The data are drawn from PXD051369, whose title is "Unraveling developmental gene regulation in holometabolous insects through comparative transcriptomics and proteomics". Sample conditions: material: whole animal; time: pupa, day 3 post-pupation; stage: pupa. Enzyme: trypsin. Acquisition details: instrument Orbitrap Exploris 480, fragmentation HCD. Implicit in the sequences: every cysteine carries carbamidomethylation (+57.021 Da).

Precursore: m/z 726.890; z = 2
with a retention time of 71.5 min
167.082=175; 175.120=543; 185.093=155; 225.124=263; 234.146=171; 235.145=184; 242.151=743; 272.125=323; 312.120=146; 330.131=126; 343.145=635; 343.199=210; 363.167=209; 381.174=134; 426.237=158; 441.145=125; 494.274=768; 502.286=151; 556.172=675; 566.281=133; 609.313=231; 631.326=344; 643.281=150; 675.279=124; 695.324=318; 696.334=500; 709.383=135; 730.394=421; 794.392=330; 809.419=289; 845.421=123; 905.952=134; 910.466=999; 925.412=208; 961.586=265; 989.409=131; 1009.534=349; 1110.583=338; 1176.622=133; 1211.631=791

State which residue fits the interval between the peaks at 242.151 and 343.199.
The residue mass of threonine (T) is 101.048, which matches the gap of 101.048.

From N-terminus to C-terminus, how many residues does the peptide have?
Length: 13 residues.

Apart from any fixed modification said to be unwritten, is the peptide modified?
Reportable modification: yes; deamidation on N9.

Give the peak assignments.
m/z 175.120: y1
m/z 494.274: y4
m/z 696.334: y6
m/z 809.419: y7
m/z 910.466: y8
m/z 1009.534: y9
m/z 1110.583: y10
m/z 1211.631: y11
m/z 242.151: b2
m/z 343.199: b3
m/z 225.124: b2-NH3
m/z 426.237: b4-H2O

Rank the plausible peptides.
LQTTVTLSN(deam)GYVR 0.98